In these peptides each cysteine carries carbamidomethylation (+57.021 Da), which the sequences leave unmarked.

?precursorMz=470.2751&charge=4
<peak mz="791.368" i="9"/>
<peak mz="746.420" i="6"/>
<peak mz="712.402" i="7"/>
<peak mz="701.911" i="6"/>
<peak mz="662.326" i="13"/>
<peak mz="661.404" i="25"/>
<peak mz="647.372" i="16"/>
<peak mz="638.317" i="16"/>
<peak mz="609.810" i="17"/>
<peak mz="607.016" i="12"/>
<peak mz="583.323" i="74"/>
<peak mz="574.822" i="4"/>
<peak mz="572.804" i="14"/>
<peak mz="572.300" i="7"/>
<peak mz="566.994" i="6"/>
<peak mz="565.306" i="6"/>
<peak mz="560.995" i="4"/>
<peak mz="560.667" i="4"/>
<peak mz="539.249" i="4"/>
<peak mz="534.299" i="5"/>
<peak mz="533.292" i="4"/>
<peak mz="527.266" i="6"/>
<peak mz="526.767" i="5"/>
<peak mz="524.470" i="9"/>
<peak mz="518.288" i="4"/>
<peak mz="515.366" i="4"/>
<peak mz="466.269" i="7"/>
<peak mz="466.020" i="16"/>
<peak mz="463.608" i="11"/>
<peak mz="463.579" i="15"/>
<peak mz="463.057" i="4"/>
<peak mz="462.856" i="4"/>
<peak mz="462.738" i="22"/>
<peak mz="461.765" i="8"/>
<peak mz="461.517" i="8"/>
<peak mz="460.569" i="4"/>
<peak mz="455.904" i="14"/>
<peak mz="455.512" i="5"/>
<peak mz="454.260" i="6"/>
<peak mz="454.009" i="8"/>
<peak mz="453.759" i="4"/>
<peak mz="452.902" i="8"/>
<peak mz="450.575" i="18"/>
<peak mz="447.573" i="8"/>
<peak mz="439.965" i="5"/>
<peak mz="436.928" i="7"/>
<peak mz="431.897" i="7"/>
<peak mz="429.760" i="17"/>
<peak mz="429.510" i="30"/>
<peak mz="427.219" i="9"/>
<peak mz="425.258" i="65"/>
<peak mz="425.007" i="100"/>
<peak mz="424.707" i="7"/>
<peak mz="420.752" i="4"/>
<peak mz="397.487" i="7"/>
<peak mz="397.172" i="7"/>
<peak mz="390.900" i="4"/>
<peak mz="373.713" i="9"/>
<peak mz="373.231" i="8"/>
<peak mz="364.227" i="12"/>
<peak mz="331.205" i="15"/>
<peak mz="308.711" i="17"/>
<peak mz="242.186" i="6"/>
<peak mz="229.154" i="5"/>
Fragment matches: 390.900 b10^3, 466.020 parent-NH3^4, 466.269 y3, 701.911 y12^2
Assignment: RYRPGTVALREIRKY
Certainty: outside chance, 20%
Close rivals: IPNPITGRVLAVGGVSGALS - outside chance, 10%
The fragments do not clearly separate these candidates.
Precursor neutral mass: 1877.071 Da

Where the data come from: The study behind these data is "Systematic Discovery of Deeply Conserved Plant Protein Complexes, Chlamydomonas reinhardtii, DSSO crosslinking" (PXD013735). Sample organism: Chlamydomonas reinhardtii. Protein cleavage by chymotrypsin. Instrument: Orbitrap Fusion Lumos (fragmentation by CID).